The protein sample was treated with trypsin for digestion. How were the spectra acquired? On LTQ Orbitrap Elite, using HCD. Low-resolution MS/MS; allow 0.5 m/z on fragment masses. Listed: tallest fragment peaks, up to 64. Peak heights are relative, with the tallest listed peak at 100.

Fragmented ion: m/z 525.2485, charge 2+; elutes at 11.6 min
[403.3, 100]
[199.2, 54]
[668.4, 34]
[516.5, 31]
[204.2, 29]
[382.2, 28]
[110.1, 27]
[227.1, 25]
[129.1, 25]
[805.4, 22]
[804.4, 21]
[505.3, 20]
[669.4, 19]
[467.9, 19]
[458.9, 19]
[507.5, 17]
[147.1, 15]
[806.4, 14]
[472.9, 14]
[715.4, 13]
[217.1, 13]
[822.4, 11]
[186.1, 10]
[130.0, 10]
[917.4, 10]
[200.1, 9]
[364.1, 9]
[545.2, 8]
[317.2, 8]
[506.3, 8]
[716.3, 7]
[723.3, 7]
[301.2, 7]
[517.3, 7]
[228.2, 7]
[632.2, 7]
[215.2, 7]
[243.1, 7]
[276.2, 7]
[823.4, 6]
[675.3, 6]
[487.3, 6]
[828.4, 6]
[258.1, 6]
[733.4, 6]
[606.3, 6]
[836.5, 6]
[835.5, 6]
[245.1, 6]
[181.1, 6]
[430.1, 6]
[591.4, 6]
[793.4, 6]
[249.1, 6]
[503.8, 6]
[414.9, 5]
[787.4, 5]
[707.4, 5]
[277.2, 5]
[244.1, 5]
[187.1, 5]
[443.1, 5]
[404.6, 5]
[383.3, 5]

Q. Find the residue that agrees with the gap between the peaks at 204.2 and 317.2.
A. Difference 113.0, in line with leucine or isoleucine (L/I) (residue mass 113.1).

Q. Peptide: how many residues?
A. Number of residues: 9.

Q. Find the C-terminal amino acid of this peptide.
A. Lysine, symbol K.

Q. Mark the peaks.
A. 110.1 (immonium H); 129.1 (y1-H2O); 147.1 (y1); 186.1 (y2-H2O); 204.2 (y2); 217.1 (a2); 227.1 (b2-H2O); 245.1 (b2); 317.2 (y3); 364.1 (b3-H2O); 382.2 (b3); 383.3 (b3+i); 403.3 (y7^2); 458.9 (y8-H2O^2); 467.9 (y8^2); 487.3 (y5-H2O); 505.3 (y5); 506.3 (y5+i); 516.5 (parent-H2O^2); 545.2 (b4); 632.2 (b5); 668.4 (y6); 669.4 (y6+i); 715.4 (b6-H2O); 716.3 (b6-H2O+i); 733.4 (b6); 787.4 (y7-H2O); 805.4 (y7); 806.4 (y7+i); 828.4 (b7-H2O); 917.4 (y8-NH3)

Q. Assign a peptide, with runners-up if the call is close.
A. DEHYSTLGK (almost certain)

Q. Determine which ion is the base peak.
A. The peak at m/z 403.3 is the ion y7^2, which here means the last 7 residues (HYSTLGK), charge 2+.

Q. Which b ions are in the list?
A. b2, b3, b4, b5 and b6.

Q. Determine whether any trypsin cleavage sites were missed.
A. None.